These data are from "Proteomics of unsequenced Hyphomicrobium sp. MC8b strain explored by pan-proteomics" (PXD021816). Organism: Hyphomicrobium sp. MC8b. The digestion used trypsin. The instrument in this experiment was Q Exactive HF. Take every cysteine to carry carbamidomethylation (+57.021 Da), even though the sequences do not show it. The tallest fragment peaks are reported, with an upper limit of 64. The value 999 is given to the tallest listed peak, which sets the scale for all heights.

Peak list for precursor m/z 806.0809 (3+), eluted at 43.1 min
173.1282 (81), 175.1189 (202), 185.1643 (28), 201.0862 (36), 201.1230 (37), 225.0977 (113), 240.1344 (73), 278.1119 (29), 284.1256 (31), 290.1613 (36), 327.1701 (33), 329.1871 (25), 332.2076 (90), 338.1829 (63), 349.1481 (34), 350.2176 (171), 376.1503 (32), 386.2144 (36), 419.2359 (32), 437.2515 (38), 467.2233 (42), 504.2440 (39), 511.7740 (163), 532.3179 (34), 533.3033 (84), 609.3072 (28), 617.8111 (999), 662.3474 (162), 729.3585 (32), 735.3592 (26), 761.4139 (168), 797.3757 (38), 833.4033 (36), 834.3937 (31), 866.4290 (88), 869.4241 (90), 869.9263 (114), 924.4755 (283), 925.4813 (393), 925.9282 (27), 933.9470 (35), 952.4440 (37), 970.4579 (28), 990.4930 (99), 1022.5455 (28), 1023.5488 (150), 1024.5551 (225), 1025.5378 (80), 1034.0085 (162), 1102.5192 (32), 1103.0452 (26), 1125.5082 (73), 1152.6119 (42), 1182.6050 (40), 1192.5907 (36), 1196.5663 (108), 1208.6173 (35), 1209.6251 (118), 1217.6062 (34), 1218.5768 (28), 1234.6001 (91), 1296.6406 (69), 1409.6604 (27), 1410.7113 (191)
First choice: LVHSLEKPYDPDRFGESALSR
Confidence: 99%
Runners-up: nothing close
Elemental formula: C107H166N30O34; Theoretical neutral mass: 2415.2183 Da; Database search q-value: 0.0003; Neutral mass: 2415.221 Da; Residues the ladder does not order: L1-V2, K7-D10, P11-D12, F14-G15, S17-S20
What each peak is:
ion	m/z
y1	175.12
y5	533.30
y6	662.35
y8	866.43
y9	1022.55
y9(2+)	511.77
y11	1234.60
y11(2+)	617.81
y15(2+)	869.42
y16(2+)	933.95
y17(2+)	990.49
y18(2+)	1034.01
y19(2+)	1102.52
y19(3+)	735.36
b3	350.22
b4	437.25
b10	1182.61
y11-NH3	1217.61
y11-NH3(2+)	609.31
b3-H2O	332.21
b4-H2O	419.24
b5-H2O	532.32
a2	185.16
parent(2+)	1208.62
internal-SL-CO	173.13
internal-SL	201.12
internal-HS	225.10
internal-HSL	338.18
internal-PYD	376.15
internal-HSLE	467.22
internal-KPYD	504.24
y15(2+) M+1	869.93